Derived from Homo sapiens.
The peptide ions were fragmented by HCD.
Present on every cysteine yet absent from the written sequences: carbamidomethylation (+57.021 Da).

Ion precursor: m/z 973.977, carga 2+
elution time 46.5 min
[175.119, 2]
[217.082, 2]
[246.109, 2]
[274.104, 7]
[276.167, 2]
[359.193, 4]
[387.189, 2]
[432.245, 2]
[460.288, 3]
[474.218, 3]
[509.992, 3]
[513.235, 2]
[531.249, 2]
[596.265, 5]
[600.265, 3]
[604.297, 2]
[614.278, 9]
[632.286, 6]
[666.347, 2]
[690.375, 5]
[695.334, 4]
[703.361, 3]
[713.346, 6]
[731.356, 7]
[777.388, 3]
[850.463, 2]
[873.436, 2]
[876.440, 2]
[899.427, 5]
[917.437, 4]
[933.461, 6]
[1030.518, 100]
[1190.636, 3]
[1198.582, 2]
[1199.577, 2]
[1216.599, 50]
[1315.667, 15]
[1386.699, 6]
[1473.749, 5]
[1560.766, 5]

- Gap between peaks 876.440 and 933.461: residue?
  The distance between the peaks is 57.021, which fits the residue mass of glycine (G), 57.021.

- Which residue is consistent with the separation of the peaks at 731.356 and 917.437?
  The difference is 186.081, which corresponds to tryptophan (W), residue mass 186.079.

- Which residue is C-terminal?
  Residue: arginine (R).

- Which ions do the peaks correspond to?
  1030.52 (y10), 1216.60 (y11), 1315.67 (y12), 614.28 (b7-H2O), 731.36 (b8), 274.10 (b3), 933.46 (y9), 1386.70 (y13), 632.29 (b7), 713.35 (b8-H2O), 690.38 (y6), 899.43 (b9-H2O), 1560.77 (y15), 359.19 (a4), 917.44 (b9), 474.22 (b5), 460.29 (y4), 703.36 (a8), 876.44 (y8), 175.12 (y1), 604.30 (a7), 387.19 (b4), 276.17 (y2), 217.08 (b2), 246.11 (a3), 1199.58 (y11-NH3), 1198.58 (y11-H2O)

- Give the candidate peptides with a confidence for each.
  TDGLSSAVWPGGETEALTR
Estimated probability: 99%
Also possible: -

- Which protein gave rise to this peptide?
  Cryptochrome-1 (CRY1, Q16526), residues 202 to 220.